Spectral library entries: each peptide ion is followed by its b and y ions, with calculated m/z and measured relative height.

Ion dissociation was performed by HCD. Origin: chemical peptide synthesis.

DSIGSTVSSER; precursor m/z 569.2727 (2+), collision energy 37
1. 175.119/17 y1
2. 203.066/12 b2
3. 304.162/2 y2
4. 316.150/2 b3
5. 373.172/3 b4
6. 391.194/5 y3
7. 460.204/1 b5
8. 478.226/22 y4
9. 577.294/16 y5
10. 660.320/2 b7
11. 678.342/18 y6
12. 747.352/2 b8
13. 765.374/24 y7
14. 822.395/100 y8
15. 935.479/7 y9

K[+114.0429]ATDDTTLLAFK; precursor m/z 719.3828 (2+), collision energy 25
1. 147.113/8 y1
2. 294.181/24 y2
3. 314.182/46 b2
4. 365.218/25 y3
5. 415.230/14 b3
6. 478.302/14 y4
7. 480.735/2 b8++
8. 530.257/7 b4
9. 537.277/3 b9++
10. 572.796/5 b10++
11. 591.386/3 y5
12. 645.284/7 b5
13. 692.434/5 y6
14. 746.332/4 b6
15. 793.482/8 y7
16. 847.379/4 b7
17. 908.509/14 y8
18. 960.463/10 b8
19. 1023.536/22 y9
20. 1073.547/15 b9
21. 1124.583/100 y10
22. 1144.584/20 b10
23. 1195.620/22 y11
24. 1291.653/8 b11

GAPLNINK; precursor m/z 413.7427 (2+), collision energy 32
1. 129.066/16 b2
2. 147.113/11 y1
3. 226.119/15 b3
4. 261.156/32 y2
5. 339.203/2 b4
6. 349.713/100 y6++
7. 374.240/12 y3
8. 453.246/1 b5
9. 488.283/52 y4
10. 601.367/58 y5
11. 698.420/30 y6

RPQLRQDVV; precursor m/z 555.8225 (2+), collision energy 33
1. 254.161/3 b2
2. 326.206/6 b5++
3. 382.220/3 b3
4. 390.235/3 b6++
5. 447.749/100 b7++
6. 477.772/6 y8++
7. 495.304/6 b4
8. 497.283/9 b8++
9. 954.537/23 y8

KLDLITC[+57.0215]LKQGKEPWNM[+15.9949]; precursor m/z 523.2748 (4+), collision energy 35
1. 166.053/100 y1
2. 242.186/19 b2
3. 280.096/15 y2
4. 342.718/5 b6++
5. 357.213/19 b3
6. 470.297/63 b4
7. 509.957/3 b13+++
8. 542.308/8 b14+++
9. 563.228/6 y4
10. 567.274/1 y9++
11. 583.381/27 b5
12. 604.334/13 b15+++
13. 607.352/5 b10++
14. 642.349/3 b16+++
15. 684.429/8 b6
16. 699.911/6 b12++
17. 703.831/3 y11++
18. 764.432/10 b13++
19. 844.460/12 b7
20. 957.544/8 b8

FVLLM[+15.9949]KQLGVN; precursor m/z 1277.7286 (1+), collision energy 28
1. 247.144/12 b2
2. 360.228/39 b3
3. 473.312/23 b4
4. 620.348/40 b5
5. 658.388/54 y6
6. 748.443/31 b6
7. 805.424/22 y7
8. 876.501/92 b7
9. 918.508/21 y8
10. 989.585/100 b8
11. 1031.592/16 y9
12. 1046.607/25 b9
13. 1145.675/96 b10

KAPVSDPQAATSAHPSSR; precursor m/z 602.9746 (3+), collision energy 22
1. 200.139/22 b2
2. 292.151/4 y5++
3. 371.186/2 y7++
4. 396.261/4 b4
5. 412.219/2 b8++
6. 421.709/6 y8++
7. 446.236/20 y4
8. 447.738/7 b9++
9. 457.228/2 y9++
10. 483.256/4 b10++
11. 492.746/2 y10++
12. 533.780/5 b11++
13. 583.295/13 y5
14. 598.320/24 b6
15. 605.302/38 y12++
16. 612.815/2 b13++
17. 654.332/6 y6
18. 662.816/5 y13++
19. 681.344/22 b14++
20. 706.332/16 y14++
21. 741.364/6 y7
22. 755.866/2 y15++
23. 804.392/100 y16++
24. 823.431/2 b8
25. 839.911/32 y17++
26. 842.411/7 y8
27. 913.449/2 y9
28. 1224.622/1 b13

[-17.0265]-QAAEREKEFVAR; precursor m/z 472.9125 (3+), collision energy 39
1. 173.116/1 y3++
2. 175.119/71 y1
3. 183.076/14 b2
4. 246.156/58 y2
5. 246.650/3 y4++
6. 254.114/5 b3
7. 270.132/1 b5++
8. 345.224/71 y3
9. 375.219/1 y6++
10. 383.156/3 b4
11. 398.701/2 b7++
12. 463.222/20 b8++
13. 492.293/100 y4
14. 517.791/13 y8++
15. 536.757/2 b9++
16. 539.257/23 b5
17. 582.312/12 y9++
18. 617.831/21 y10++
19. 621.336/44 y5
20. 653.349/3 y11++
21. 668.300/14 b6
22. 749.430/4 y6
23. 796.395/18 b7
24. 878.473/3 y7
25. 925.437/4 b8